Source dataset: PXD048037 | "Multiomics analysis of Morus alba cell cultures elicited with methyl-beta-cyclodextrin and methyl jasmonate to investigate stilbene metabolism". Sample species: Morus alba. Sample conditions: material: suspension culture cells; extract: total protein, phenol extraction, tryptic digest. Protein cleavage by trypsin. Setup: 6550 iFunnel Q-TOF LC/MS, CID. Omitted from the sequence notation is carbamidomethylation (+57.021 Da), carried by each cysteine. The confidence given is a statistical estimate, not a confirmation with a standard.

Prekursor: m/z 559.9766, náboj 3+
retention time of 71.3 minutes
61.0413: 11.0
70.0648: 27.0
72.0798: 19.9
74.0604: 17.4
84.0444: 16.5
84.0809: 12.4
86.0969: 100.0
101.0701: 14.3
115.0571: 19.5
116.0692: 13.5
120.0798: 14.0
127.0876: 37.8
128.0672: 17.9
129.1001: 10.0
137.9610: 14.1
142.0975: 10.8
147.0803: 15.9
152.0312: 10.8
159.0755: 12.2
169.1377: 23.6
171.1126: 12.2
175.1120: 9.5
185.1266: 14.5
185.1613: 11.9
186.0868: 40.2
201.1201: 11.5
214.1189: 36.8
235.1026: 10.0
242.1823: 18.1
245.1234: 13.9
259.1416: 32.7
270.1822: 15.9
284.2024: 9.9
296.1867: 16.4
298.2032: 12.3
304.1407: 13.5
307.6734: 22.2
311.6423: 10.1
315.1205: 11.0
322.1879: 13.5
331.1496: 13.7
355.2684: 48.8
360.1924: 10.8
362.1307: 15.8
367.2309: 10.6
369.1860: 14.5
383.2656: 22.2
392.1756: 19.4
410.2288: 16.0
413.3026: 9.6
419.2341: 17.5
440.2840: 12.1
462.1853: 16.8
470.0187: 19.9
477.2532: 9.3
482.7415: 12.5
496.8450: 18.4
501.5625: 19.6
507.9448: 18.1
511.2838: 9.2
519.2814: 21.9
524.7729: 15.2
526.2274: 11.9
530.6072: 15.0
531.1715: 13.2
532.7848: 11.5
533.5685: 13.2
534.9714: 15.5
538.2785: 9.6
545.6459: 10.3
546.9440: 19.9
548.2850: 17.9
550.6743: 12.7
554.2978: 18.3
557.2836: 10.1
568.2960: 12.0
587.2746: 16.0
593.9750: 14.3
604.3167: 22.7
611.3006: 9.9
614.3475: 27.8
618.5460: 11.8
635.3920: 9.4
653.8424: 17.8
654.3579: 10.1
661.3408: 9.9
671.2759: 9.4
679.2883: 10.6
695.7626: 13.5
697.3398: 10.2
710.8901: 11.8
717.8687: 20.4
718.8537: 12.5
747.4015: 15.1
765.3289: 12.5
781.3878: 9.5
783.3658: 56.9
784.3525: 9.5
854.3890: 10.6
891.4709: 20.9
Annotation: -
Proposed peptide: no peptide assigned